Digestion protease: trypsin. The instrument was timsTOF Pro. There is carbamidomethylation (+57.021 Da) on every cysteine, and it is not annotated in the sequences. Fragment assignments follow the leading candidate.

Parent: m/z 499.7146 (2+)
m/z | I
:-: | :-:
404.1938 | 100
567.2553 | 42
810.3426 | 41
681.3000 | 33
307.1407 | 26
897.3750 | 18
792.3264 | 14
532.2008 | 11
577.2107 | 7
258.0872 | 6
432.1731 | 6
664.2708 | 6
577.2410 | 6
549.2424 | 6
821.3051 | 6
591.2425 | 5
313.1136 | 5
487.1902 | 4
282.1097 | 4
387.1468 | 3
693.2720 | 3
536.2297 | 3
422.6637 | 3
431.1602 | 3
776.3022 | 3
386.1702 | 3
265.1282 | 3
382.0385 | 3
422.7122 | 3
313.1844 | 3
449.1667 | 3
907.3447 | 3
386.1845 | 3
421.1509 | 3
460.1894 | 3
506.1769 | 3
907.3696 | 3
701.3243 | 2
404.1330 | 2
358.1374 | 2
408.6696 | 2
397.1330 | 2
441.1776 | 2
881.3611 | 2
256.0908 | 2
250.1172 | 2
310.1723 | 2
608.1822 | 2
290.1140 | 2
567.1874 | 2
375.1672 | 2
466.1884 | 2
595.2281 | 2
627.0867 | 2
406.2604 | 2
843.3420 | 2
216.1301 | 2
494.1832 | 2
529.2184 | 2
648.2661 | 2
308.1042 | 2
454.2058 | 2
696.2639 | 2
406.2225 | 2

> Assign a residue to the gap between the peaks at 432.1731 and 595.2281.
Gap 163.0550: tyrosine (Y), residue mass 163.0633.

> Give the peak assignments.
307.14 = y2+ +CK | 404.19 = y3+ +P | 567.26 = y4+ +Y | 681.30 = y5+ +N | 810.34 = y6+ +E | 897.38 = y7+ +S | 432.17 = b4+ | 595.23 = b5+ +Y | 290.11 = y2-NH3+ | 386.18 = y3-H2O+ | 549.24 = y4-H2O+ | 664.27 = y5-NH3+ | 792.33 = y6-H2O+ | 258.09 = internal PC | 375.17 = internal NYP | 421.15 = internal YPC | 494.18 = internal SENY

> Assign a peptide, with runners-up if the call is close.
TSENYPCK (near certain)